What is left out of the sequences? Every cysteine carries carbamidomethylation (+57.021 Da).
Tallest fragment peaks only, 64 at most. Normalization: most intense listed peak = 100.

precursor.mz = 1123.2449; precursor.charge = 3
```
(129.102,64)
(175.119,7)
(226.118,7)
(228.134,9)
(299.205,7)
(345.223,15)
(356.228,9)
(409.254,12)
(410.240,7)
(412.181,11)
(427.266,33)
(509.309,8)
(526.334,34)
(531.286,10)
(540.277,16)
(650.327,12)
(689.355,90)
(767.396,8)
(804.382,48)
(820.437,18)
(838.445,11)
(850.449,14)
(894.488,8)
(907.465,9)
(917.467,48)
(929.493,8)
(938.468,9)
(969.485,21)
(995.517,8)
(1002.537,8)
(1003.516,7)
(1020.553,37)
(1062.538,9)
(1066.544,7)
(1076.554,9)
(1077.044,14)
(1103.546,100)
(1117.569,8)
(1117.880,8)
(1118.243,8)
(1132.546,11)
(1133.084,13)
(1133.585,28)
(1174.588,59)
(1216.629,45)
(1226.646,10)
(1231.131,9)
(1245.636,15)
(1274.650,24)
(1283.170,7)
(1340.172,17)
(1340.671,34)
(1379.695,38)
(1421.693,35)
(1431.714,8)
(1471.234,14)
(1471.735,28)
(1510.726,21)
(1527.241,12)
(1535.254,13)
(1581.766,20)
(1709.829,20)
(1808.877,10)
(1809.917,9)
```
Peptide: GIKQVYMSLPQGEKVQAMYIWIDGTGEGLR - 99%
Mods: none | Calculated monoisotopic mass: 3366.7105 Da | Precursor mass error: +0.7 ppm | Cleavages seen: 21 of 29 | From protein: Glutamine synthetase (GLUL, P15104) | Neutral mass: 3366.713 Da
Matched peaks:
175.119,y1
226.118,PQ internal
228.134,QV internal
299.205,b3
345.223,y3
356.228,KQV internal
409.254,b4-H2O
410.240,b4-NH3
412.181,PQGE internal
427.266,b4
509.309,b5-NH3
526.334,b5
531.286,y5
540.277,PQGEK internal
689.355,y7
804.382,y8
820.437,b7
907.465,b8
917.467,y9
929.493,b17^2
1002.537,b9-H2O
1003.516,b9-NH3
1020.553,b9
1066.544,y28^3
1076.554,b19^2
1103.546,y10
1117.569,precursor-NH3^3
1133.084,b20^2
1133.585,b20^2 iso1
1174.588,y21^2
1216.629,y11
1231.131,y22^2
1274.650,y23^2
1340.172,b23^2
1340.671,b23^2 iso1
1379.695,y12
1421.693,y25^2
1431.714,b13
1471.234,y26^2
1471.735,y26^2 iso1
1510.726,y13
1535.254,y27^2
1581.766,y14
1709.829,y15
1808.877,y16

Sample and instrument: The origin of the sample is Homo sapiens. The proteins underwent trypsin digestion. Ions fragmented via HCD.